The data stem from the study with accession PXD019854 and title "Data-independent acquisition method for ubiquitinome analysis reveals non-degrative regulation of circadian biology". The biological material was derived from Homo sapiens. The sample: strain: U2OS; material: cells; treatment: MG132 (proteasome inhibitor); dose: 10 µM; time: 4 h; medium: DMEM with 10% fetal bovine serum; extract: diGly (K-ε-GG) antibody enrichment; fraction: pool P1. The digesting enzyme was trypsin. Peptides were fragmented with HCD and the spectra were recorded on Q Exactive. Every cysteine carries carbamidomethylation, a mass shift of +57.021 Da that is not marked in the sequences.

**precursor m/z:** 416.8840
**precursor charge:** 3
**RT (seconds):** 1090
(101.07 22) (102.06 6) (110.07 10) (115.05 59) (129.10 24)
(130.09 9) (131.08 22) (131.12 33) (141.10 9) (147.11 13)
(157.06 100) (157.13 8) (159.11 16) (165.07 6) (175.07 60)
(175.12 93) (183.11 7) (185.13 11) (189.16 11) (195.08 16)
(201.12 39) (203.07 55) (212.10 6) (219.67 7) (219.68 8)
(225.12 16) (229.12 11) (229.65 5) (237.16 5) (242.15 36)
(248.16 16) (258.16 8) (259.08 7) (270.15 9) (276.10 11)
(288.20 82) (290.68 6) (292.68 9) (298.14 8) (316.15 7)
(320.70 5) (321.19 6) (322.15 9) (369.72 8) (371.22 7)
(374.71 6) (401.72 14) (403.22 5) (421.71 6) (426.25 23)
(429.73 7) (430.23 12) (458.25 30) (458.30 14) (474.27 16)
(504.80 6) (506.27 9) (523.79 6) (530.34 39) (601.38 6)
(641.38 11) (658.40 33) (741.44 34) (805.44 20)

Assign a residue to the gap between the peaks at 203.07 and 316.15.
That is a gap of 113.08, so it matches leucine or isoleucine (L/I) (residue mass 113.08).

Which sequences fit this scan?
SDLQM[Oxidation]QK[GG]IR, probability 99%

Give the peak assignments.
* 101.07 = immonium Q
* 175.07 = a2
* 175.12 = y1
* 203.07 = b2
* 288.20 = y2
* 298.14 = b3-H2O
* 316.15 = b3
* 321.19 = y4-NH3 2+
* 371.22 = y5-CH4SO 2+
* 403.22 = y5 2+
* 523.79 = y7 2+
* 530.34 = y3
* 641.38 = y4-NH3
* 658.40 = y4
* 741.44 = y5-CH4SO
* 805.44 = y5

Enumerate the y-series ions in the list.
y1, y2, y3, y4, y5 and y7.

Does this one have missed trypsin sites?
No, none.

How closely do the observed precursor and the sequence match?
The m/z calculates to 416.8837, so the error is +0.8 ppm.

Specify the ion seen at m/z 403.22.
Ion y5 2+ is the peak at m/z 403.22: the last 5 residues (MQKIR), charge 2+.